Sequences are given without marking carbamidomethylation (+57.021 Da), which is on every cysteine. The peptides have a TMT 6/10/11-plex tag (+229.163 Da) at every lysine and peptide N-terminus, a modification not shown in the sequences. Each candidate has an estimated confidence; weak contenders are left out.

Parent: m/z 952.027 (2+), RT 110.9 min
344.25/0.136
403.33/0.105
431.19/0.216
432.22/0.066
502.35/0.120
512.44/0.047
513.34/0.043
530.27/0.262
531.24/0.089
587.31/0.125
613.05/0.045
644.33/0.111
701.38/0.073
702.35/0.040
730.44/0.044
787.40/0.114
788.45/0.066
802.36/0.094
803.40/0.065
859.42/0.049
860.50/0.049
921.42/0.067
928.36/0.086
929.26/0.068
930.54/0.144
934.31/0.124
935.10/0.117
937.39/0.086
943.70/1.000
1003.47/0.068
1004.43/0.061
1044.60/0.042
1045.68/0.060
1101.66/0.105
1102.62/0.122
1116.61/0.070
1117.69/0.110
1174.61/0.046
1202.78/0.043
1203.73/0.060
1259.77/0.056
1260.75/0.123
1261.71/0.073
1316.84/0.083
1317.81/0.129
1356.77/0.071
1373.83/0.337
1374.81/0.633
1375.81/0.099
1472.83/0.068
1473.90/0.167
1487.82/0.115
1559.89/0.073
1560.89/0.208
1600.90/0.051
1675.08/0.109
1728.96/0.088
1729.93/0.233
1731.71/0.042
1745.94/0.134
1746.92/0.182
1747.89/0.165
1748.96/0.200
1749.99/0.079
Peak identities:
m/z 730.44: y6
m/z 787.40: y7 +G
m/z 1044.60: y10 +SGL
m/z 1101.66: y11 +G
m/z 1202.78: y12 +T
m/z 1259.77: y13 +G
m/z 1316.84: y14 +G
m/z 1373.83: y15 +G
m/z 1472.83: y16 +V
m/z 1559.89: y17 +S
m/z 344.25: b1 +N
m/z 431.19: b2 +S
m/z 587.31: b4 +VG
m/z 644.33: b5 +G
m/z 701.38: b6 +G
m/z 802.36: b7 +T
m/z 859.42: b8 +G
m/z 1003.47: b10 +SG
m/z 1116.61: b11 +L
m/z 1260.75: b13 +GS
m/z 1728.96: b17
m/z 928.36: b9-H2O
m/z 403.33: a2
m/z 502.35: a3
m/z 530.27: y4 or b3
m/z 432.22: b2 isotope
m/z 702.35: b6 isotope
m/z 788.45: y7 isotope
m/z 1261.71: b13 isotope
Assignment: NSVGGGTGSGLGSLLLER
Probability: 0.99
Modified residues: only the fixed ones | Formula: C77[13C]4H140N23[15N]O28 | Calculated mass: 1902.0373 Da | Bonds covered: 13 of 17 | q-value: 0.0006 | Observed mass: 1902.039 Da | Termini: one end was not made by the enzyme | Residues whose order the peaks leave open: S9-G10, L14-E17

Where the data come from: The sample material stems from Paratrimastix pyriformis. Sample details: material: cells; tmt channels: differential centrifugation subcellular fractions (LOPIT). Digestion of the proteins employed trypsin. Mass spectrometer: Orbitrap Fusion. Fragmentation method: CID. The fragment scans are low resolution (about ±0.5 m/z).